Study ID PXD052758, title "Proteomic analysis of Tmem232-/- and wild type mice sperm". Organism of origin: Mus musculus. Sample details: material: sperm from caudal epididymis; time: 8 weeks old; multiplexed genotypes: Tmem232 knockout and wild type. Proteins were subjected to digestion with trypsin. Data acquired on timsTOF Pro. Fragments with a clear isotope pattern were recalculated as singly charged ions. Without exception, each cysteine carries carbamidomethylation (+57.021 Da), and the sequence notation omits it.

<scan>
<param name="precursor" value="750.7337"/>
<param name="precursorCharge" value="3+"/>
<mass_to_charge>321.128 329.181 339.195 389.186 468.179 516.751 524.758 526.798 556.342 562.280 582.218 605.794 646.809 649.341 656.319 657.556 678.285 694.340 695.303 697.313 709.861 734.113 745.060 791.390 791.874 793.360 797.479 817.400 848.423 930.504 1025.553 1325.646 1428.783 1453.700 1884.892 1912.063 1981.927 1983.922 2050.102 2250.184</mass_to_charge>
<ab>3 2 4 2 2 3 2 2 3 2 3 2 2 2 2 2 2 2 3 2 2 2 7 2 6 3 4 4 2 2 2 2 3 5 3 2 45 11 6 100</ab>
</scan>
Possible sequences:
- SNHENLKPQYLEQLPAQLK	90%
Molecular formula: C100H160N28O31; Theoretical neutral mass: 2249.1804 Da; Mass error: -0.5 ppm; Matched intensity: 15%; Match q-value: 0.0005; Protein: Glutathione S-transferase Mu 5 (Gstm5, P48774); Species: Mus musculus; Neutral mass: 2249.179 Da; Peptide ends: one end was not made by the enzyme; Order not shown by the fragments: S1-H3, K7-Q9, Y10-E12, P15-K19
Annotation:
556.342  y5+
797.479  y7+
1912.063  y16+
468.179  b4+
582.218  b5+
695.303  b6+
524.758  b9++
1453.700  b12+
791.390  b13++
321.128  b3-H2O+
678.285  b6-NH3+
745.060  parent-NH3+++